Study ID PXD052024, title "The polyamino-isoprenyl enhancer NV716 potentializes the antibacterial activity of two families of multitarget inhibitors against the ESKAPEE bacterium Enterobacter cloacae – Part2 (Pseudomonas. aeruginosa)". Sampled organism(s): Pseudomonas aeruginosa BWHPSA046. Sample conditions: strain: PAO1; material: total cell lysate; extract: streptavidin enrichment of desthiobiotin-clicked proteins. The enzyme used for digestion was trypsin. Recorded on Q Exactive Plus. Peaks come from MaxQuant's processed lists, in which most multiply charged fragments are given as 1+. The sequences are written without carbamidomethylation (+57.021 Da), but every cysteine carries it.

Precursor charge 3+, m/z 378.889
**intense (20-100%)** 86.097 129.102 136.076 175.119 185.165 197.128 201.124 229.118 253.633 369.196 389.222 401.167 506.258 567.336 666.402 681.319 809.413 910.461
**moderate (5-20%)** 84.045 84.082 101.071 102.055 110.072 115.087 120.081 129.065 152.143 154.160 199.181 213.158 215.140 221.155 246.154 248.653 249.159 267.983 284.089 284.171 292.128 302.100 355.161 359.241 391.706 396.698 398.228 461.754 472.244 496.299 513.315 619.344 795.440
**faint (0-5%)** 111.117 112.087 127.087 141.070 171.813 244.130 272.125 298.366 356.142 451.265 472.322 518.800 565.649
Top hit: VLLKDDLYR
How sure: high, 99%
Mods: none; Formula: C52H87N13O15; Explained intensity: 36%; Backbone bonds with an ion: 5 of 8; Neutral mass: 1133.645 Da; Order not shown by the fragments: V1-L2, L7-Y8
Fragment ions:
175.119  y1
451.265  y3
681.319  y5
809.413  y6
461.754  y7^2+
213.158  b2
396.698  y6-NH3^2+
185.165  a2
84.082  Imm-K-NH3
86.097  Imm-L/I
112.087  Imm-R-NH3
136.076  Imm-Y